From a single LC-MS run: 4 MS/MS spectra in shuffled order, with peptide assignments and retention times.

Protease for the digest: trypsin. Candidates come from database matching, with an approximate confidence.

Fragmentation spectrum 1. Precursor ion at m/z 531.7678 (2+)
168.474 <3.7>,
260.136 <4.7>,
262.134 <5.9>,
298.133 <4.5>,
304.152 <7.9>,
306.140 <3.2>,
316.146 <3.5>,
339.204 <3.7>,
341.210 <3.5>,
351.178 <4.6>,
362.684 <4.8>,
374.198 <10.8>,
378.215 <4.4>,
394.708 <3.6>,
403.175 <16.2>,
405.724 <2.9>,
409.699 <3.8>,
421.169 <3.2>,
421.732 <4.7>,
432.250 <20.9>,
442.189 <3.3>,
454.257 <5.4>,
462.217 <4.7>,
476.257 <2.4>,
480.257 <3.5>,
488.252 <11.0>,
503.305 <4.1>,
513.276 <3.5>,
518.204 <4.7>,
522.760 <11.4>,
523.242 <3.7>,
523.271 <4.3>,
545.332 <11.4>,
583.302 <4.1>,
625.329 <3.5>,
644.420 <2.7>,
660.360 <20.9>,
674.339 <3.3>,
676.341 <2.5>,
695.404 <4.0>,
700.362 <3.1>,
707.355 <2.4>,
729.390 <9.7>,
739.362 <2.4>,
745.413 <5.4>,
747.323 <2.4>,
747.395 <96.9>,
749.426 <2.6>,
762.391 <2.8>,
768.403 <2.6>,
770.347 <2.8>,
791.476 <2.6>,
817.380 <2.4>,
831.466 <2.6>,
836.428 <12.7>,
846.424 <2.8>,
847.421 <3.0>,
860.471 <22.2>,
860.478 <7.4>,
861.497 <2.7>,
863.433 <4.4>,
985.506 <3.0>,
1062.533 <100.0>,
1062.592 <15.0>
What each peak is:
- 304.15: y2 +ER
- 432.25: y3 +K
- 545.33: y4 +L
- 660.36: y5 +D
- 747.40: y6 +S
- 374.20: y6++
- 860.48: y7 +I
- 488.25: y8++ +D
- 316.15: b3 +SDI
- 403.18: b4 +S
- 518.20: b5 +D
- 729.39: y6-H2O
- 421.73: y7-H2O++
- 298.13: b3-H2O
- 522.76: precursor-H2O++
- 1062.53: precursor
ID: SDISDLKER (prob. 99%)
RT: 7.2 min

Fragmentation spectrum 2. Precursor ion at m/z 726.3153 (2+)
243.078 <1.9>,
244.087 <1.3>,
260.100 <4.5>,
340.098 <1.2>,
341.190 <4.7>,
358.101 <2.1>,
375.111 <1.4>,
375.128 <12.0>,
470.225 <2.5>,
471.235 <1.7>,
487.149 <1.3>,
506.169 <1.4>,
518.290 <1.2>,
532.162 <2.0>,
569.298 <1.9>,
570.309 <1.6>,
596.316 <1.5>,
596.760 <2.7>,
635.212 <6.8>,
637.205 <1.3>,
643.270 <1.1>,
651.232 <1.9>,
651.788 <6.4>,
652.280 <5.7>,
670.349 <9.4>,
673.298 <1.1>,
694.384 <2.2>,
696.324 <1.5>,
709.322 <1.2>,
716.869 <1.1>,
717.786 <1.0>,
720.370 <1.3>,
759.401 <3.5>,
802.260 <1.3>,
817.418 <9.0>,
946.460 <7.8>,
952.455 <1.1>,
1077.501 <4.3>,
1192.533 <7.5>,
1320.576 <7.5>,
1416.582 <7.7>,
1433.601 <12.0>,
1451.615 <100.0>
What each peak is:
- 341.19: y3 +HGK
- 470.23: y4 +E
- 569.30: y5 +V
- 670.35: y6 +T
- 817.42: y7 +F
- 946.46: y8 +E
- 1077.50: y9 +M
- 1192.53: y10 +D
- 596.76: y10++
- 1320.58: y11 +Q
- 260.10: b2 +MQ
- 375.13: b3 +D
- 506.17: b4 +M
- 635.21: b5 +E
- 651.79: y11-H2O++
- 652.28: y11-NH3++
- 243.08: b2-NH3
- 358.10: b3-NH3
- 717.79: precursor-NH3++
- 1451.62: precursor
ID: MQDMEFTVEHGK (prob. 99%)
RT: 22.1 min

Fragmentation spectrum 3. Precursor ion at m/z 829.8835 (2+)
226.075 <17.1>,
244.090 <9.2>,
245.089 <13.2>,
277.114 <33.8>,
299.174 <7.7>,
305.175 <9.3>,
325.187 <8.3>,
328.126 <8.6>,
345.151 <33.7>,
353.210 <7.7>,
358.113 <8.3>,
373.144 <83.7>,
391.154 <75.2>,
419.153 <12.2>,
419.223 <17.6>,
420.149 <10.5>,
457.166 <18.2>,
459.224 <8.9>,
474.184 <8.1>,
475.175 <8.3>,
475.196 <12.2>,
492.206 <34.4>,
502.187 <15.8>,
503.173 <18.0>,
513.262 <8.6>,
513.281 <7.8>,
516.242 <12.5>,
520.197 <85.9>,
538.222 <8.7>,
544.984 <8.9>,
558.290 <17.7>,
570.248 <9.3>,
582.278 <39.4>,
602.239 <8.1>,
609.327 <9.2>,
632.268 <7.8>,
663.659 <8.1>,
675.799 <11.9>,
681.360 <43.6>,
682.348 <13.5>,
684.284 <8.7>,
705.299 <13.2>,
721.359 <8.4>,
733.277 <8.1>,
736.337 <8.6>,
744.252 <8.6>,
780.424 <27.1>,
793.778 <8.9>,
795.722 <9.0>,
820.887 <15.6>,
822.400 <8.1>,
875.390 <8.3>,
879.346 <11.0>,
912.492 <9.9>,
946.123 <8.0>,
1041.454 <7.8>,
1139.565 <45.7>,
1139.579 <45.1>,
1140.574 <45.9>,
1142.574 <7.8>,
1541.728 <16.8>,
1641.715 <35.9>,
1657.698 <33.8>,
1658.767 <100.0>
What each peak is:
- 305.18: y3 +ASK
- 419.22: y4 +N
- 582.28: y5 +Y
- 681.36: y6 +V
- 780.42: y7 +V
- 1139.58: y10 +PDF
- 244.09: b2 +EN
- 391.15: b3 +F
- 520.20: b4 +E
- 879.35: b7 +PDF
- 373.14: b3-H2O
- 502.19: b4-H2O
- 503.17: b4-NH3
- 492.21: a4
- 820.89: precursor-H2O++
- 1658.77: precursor
- 459.22: int(PDFV)
- 558.29: int(PDFVV)
- 1140.57: y10 13C
ID: ENFEPDFVVYNASK (prob. 99%)
RT: 55.6 min

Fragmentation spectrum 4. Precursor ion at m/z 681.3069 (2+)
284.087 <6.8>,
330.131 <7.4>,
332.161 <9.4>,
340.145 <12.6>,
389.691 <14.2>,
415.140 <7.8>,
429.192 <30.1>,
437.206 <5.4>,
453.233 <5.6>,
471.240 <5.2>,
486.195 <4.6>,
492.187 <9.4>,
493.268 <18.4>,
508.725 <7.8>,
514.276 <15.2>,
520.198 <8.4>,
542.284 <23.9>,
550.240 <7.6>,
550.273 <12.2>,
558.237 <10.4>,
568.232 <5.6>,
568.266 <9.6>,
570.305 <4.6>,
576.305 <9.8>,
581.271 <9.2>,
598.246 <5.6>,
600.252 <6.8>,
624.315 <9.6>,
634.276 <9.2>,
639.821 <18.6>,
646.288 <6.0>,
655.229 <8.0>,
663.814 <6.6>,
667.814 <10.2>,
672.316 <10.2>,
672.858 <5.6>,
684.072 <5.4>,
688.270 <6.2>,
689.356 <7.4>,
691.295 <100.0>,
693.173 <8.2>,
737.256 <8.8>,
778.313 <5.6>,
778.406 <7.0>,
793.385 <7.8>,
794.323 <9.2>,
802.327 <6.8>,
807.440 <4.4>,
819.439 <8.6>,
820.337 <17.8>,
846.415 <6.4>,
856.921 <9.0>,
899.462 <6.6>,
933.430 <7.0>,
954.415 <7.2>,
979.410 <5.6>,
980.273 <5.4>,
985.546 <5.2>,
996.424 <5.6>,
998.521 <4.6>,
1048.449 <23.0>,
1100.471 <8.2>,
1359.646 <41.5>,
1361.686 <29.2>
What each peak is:
- 634.28: y6
- 691.30: y7 +G
- 820.34: y8 +E
- 933.43: y9 +L
- 1048.45: y10 +D
- 581.27: y11++ +L
- 429.19: b4
- 542.28: b5 +L
- 802.33: y8-H2O
- 471.24: int(ELDL)
ID: AELDLEGDDATGR (prob. 99%)
RT: 24.8 min